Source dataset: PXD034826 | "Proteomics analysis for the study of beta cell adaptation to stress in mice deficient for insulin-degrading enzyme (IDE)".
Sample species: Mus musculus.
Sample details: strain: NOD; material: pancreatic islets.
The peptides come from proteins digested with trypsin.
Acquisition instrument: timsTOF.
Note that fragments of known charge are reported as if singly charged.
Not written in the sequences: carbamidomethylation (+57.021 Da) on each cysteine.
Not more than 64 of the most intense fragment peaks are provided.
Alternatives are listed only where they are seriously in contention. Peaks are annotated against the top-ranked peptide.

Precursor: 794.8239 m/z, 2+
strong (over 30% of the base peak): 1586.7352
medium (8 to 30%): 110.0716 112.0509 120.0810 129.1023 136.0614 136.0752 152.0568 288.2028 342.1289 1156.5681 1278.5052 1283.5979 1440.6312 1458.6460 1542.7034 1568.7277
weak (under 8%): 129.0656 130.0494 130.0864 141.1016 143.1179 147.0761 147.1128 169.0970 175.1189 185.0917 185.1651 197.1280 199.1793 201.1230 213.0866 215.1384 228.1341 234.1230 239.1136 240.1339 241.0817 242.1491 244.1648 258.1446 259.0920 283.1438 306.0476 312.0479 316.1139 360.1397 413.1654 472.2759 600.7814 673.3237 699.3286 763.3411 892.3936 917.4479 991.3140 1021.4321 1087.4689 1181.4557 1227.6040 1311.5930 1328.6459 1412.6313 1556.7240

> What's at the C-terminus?
R, arginine.

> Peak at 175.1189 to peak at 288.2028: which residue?
Peak-to-peak difference 113.0839; matches leucine or isoleucine (L/I), residue mass 113.0841.

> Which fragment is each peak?
* 175.1189 = y1+
* 288.2028 = y2+
* 763.3411 = y6+
* 1021.4321 = y8+
* 1181.4557 = y9+
* 1278.5052 = y10+
* 283.1438 = a2+
* 120.0810 = immonium F
* 136.0752 = immonium Y

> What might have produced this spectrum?
FYPCEECAEDIR
P(correct): 0.99

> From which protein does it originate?
FAD-linked sulfhydryl oxidase ALR (Gfer, P56213), residues 132 to 143.